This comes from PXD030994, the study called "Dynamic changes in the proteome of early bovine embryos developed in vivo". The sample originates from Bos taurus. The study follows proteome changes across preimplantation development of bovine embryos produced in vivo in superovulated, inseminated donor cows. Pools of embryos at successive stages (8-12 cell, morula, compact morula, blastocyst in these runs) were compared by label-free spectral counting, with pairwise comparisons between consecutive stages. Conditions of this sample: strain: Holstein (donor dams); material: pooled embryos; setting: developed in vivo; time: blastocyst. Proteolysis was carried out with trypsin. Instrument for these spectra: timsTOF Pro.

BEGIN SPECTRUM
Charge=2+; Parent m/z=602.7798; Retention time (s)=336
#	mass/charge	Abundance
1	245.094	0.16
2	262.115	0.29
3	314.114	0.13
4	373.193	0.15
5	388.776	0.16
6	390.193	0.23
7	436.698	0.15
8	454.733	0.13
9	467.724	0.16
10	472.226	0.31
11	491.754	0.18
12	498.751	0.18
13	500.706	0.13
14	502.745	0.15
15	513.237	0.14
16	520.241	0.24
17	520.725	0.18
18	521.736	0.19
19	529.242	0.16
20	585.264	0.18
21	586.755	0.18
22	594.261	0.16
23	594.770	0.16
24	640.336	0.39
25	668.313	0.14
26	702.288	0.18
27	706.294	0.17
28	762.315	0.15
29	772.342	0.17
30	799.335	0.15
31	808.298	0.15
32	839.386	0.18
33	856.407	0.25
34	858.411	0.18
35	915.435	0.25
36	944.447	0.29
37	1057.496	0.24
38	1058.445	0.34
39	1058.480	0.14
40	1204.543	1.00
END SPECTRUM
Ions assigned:
mz,ion
390.193,y3
640.336,y5
856.407,y7
472.226,y8(2+)
1057.496,y9
529.242,y9(2+)
262.115,b2
702.288,b6
1058.445,b9
839.386,y7-NH3
520.241,y9-H2O(2+)
245.094,b2-NH3
520.725,b9-H2O(2+)
594.261,precursor-NH3(2+)
1204.543,precursor
First choice: FNSSEHIENK (firm)
PTMs: none | Error: -5.8 ppm | Explained intensity: 51% | Cleavages seen: 7 of 9 | Source protein: H/ACA ribonucleoprotein complex non-core subunit NAF1 (NAF1, A0AAA9U001) | Residues: 219-228 | Precursor neutral mass: 1203.545 Da | Residues whose order the peaks leave open: S4-E5, E8-N9